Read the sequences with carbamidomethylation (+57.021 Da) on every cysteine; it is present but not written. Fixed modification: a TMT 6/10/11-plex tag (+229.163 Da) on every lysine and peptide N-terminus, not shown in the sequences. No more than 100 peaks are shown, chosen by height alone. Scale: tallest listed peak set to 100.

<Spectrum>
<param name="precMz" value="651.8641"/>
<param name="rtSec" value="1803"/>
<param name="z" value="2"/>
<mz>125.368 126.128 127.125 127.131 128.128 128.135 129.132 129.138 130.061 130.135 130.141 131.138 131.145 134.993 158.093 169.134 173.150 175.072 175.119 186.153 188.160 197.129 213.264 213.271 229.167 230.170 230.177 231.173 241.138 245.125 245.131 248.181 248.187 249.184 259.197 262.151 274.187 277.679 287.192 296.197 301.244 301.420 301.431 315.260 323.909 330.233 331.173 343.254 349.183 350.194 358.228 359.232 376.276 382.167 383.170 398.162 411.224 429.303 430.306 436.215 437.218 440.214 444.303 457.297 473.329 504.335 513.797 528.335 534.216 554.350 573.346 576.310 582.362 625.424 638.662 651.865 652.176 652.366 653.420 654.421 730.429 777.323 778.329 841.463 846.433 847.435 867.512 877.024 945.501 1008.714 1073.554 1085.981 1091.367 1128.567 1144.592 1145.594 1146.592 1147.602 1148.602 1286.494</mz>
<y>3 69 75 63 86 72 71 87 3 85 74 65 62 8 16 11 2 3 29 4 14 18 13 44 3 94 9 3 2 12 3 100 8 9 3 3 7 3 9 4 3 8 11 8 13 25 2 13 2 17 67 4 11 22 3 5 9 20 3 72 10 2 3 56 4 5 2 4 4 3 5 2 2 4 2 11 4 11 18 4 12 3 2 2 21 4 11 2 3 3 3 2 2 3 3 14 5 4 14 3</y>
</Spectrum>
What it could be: {"GAVPVVDSSSR": "99%"}
Modified residues: only the fixed ones | Elemental formula: C52[13C]4H96N15[15N]O19 | Calculated mass: 1301.7142 Da | Precursor mass error: -0.4 ppm | Bonds covered: 8 of 10 | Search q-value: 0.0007 | From protein: Ral GTPase activating protein, alpha subunit 1 (Ralgapa1, A0A2I3BRX9) | Position in protein: 811-821 | Neutral mass: 1301.714 Da | Residues whose order the peaks leave open: V5-D7
Peaks accounted for:
* 175.119 = y1+
* 262.151 = y2+
* 349.183 = y3+
* 436.215 = y4+
* 846.433 = y8+
* 945.501 = y9+
* 287.192 = b1+
* 358.228 = b2+
* 457.297 = b3+
* 554.350 = b4+
* 867.512 = b7+
* 158.093 = y1-NH3+
* 245.125 = y2-NH3+
* 331.173 = y3-H2O+
* 534.216 = y5-NH3+
* 259.197 = a1+
* 330.233 = a2+
* 429.303 = a3+
* 651.865 = parent++
* 296.197 = VPV internal
* 411.224 = PVVD internal
* 230.170 = whole tag
* 126.128 = reporter
* 127.125 = reporter
* 127.131 = reporter
* 128.128 = reporter
* 128.135 = reporter
* 129.132 = reporter
* 129.138 = reporter
* 130.135 = reporter
* 130.141 = reporter
* 131.138 = reporter
* 131.145 = reporter
* 231.173 = whole tag isotope
* 359.232 = b2+ isotope
* 430.306 = a3+ isotope
* 437.218 = y4+ isotope
* 652.366 = parent++ isotope
* 847.435 = y8+ isotope

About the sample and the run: Origin (species): Mus musculus. Conditions of this sample: run type: fraction series; material: hippocampus; time: 12 months of age; extract: RIPA-insoluble fraction (8 M urea, 2% SDS); tmt mix: wild type and N40K transgenic; fraction: 35. Cleaved with trypsin. MS2 spectra: HCD, acquired on Q Exactive HF.